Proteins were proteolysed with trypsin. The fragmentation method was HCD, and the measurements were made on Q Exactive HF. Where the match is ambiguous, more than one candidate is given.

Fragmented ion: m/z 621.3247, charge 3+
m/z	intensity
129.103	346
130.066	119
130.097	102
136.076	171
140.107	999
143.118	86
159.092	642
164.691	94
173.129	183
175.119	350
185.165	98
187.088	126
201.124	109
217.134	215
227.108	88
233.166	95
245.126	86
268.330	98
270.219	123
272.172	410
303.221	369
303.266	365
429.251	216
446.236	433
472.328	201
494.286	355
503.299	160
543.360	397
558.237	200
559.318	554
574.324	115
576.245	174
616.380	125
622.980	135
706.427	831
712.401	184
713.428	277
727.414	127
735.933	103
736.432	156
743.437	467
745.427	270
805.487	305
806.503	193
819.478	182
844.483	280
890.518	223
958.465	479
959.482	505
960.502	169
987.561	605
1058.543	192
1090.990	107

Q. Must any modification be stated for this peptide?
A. Yes; propionylation on K10.

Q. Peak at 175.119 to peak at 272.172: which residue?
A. A residue mass of 97.053, that of proline (P), matches the observed gap of 97.053.

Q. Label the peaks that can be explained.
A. 159.09 -> Imm-W, 175.12 -> y1, 272.17 -> y2, 429.25 -> internal PFK[Propionyl], 446.24 -> y4, 494.29 -> y8²⁺, 558.24 -> b5-H2O, 559.32 -> y5, 576.25 -> b5, 743.44 -> y6, 890.52 -> y7, 987.56 -> y8

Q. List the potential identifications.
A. EANNFLWPFK[Propionyl]LSSPR
Reliability: probable, 90%

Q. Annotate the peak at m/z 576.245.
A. That's b5 at m/z 576.245, in other words the first 5 residues (EANNF), charge 1+.

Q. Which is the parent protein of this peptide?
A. Large ribosomal subunit protein uL30 (RPL7, P18124), residues 203 to 217.

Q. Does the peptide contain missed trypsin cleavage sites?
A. There are none.